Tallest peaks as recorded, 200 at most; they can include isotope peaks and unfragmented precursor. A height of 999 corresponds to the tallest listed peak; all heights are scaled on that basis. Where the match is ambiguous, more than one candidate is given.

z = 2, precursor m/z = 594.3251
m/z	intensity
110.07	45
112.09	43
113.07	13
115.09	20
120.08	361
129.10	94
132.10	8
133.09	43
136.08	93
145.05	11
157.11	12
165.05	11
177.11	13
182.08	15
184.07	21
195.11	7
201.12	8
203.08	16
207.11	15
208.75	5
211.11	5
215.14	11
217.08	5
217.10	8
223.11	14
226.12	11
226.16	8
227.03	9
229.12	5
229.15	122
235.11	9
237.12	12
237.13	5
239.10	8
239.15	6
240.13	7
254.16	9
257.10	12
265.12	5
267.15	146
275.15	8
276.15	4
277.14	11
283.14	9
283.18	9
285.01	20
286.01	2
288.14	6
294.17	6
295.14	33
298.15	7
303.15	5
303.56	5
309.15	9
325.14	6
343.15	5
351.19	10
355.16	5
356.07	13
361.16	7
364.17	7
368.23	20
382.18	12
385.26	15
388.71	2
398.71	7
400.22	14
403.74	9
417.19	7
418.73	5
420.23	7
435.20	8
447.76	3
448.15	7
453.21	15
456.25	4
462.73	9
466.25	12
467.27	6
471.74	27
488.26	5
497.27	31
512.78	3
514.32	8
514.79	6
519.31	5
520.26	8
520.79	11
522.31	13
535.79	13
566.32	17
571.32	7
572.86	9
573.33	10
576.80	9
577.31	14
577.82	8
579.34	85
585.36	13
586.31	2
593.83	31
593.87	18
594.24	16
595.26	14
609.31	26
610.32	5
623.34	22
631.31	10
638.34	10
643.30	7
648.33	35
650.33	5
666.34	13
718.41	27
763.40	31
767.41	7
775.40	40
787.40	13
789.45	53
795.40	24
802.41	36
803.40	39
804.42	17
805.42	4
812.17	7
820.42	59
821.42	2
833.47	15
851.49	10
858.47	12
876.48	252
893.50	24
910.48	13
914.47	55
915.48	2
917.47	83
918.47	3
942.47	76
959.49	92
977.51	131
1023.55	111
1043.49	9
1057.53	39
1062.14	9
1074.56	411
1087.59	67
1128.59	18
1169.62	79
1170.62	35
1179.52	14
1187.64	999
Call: FFSARGHRPL
Probability: 0.99
Monoisotopic mass: 1186.6360 Da; Error: -0.3 ppm; Bond coverage: 9 of 9; Precursor neutral mass: 1186.636 Da; Residues whose order the peaks leave open: none
Interpreted peaks: 110.07 (immonium H) | 112.09 (immonium R-NH3) | 120.08 (immonium F) | 132.10 (y1) | 229.15 (y2) | 267.15 (a2) | 295.14 (b2) | 351.19 (int. RGH) | 364.17 (b3-H2O) | 382.18 (b3) | 385.26 (y3) | 403.74 (y7 2+) | 435.20 (b4-H2O) | 453.21 (b4) | 471.74 (b8-NH3 2+) | 520.26 (b9-NH3 2+) | 520.79 (y9 2+) | 522.31 (y4) | 579.34 (y5) | 609.31 (b5) | 610.32 (b5 isotope) | 638.34 (a6) | 648.33 (b6-H2O) | 666.34 (b6) | 718.41 (y6-NH3) | 775.40 (a7) | 789.45 (y7-NH3) | 803.40 (b7) | 876.48 (y8-NH3) | 893.50 (y8) | 942.47 (b8-NH3) | 959.49 (b8) | 1023.55 (y9-NH3) | 1187.64 (p)

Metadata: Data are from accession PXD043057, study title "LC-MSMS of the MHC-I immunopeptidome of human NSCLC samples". In terms of species, the sample is from Homo sapiens. Recorded for this sample: material: lung tumor tissue; clinical group: non-small cell lung carcinoma; extract: MHC class I immunoprecipitation (W6/32), eluted peptides. Was there a digestion step? No, the peptides were measured without protease treatment. Which instrument? orbitrap.